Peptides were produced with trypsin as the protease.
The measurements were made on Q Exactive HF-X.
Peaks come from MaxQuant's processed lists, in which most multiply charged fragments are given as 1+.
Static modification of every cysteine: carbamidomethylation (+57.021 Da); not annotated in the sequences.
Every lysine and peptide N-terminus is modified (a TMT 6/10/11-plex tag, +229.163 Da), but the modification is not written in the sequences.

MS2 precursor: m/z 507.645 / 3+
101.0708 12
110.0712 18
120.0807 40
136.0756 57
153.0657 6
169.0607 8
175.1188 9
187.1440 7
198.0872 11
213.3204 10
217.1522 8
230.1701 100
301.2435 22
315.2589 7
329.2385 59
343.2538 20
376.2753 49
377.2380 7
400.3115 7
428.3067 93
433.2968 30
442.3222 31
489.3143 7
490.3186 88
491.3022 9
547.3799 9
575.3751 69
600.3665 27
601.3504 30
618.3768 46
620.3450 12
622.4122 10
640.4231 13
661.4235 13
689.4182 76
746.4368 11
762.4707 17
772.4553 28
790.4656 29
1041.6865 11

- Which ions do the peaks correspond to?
  376.2753 (y(1)) | 433.2968 (y(2)) | 217.1522 (y(2)^2+) | 490.3186 (y(3)) | 618.3768 (y(4)) | 329.2385 (b(1)) | 428.3067 (b(2)) | 575.3751 (b(3)) | 689.4182 (b(4)) | 790.4656 (b(5)) | 600.3665 (y(4)-H2O) | 601.3504 (y(4)-NH3) | 772.4553 (b(5)-H2O) | 301.2435 (a(1)) | 400.3115 (a(2)) | 547.3799 (a(3)) | 661.4235 (a(4)) | 762.4707 (a(5)) | 101.0708 (immonium Q) | 120.0807 (immonium F) | 230.1701 (whole tag)

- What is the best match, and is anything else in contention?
  VVFNTLQGGK
Estimated confidence: 99%

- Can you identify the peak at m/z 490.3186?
  The ion y(3) gives the peak at m/z 490.3186; it corresponds to the last 3 residues (GGK), charge 1+.